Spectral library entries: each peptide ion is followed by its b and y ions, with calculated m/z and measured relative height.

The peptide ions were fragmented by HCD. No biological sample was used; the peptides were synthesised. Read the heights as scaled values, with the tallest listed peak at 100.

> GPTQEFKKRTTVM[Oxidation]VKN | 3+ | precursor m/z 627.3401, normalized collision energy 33
133.061 76 y1
155.081 52 b2
256.129 24 b3
261.156 32 y2
360.224 8 y3
384.188 12 b4
513.230 16 b5
684.395 28 y11^2
687.380 28 b12^2
748.916 28 y12^2
760.898 96 b13^2
810.432 100 b14^2
812.946 44 y13^2
863.469 48 y14^2
874.480 20 b15^2

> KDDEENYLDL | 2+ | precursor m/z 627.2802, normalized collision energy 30
132.102 52 y1
244.129 5 b2
247.129 100 y2
359.156 6 b3
360.213 4 y3
366.146 4 b6^2
447.677 7 b7^2
488.199 7 b4
504.219 3 b8^2
617.241 15 b5
731.284 59 b6
894.348 81 b7
1007.432 33 b8
1122.459 35 b9

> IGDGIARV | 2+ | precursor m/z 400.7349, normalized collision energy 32
171.113 10 b2
274.187 2 y2
286.140 3 b3
343.161 2 b4
345.224 11 y3
458.309 4 y4
515.330 48 y5
630.357 26 y6
687.378 100 y7